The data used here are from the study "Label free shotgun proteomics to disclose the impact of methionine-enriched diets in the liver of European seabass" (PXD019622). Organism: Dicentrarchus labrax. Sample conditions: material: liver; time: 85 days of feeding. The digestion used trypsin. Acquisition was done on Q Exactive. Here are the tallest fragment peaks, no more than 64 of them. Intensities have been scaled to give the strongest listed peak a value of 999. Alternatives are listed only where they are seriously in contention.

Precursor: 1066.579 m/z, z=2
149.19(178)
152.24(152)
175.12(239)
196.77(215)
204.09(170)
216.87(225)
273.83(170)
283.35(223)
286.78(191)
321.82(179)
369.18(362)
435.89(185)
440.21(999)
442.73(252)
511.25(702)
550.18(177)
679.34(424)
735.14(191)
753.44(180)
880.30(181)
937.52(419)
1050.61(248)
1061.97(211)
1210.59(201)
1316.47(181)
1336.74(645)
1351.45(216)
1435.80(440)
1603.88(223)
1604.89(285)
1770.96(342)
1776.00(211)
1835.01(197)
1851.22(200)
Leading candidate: [-17.0265]-QVSAAASVVSQALGDLLQHVR - probable, 90%
Modified residues: cyclisation to pyroglutamate on the N-terminus; Share of listed intensity explained: 54%; From protein: Talin 2a (tln2a, A0A8C4IQ23); Residues: 789-809
Ion assignments:
175.12  y1
937.52  y8
1050.61  y9
1336.74  y12
1435.80  y13
1835.01  y18
369.18  b4
440.21  b5
511.25  b6
1603.88  y15-H2O
1604.89  y15-NH3
679.34  b8-H2O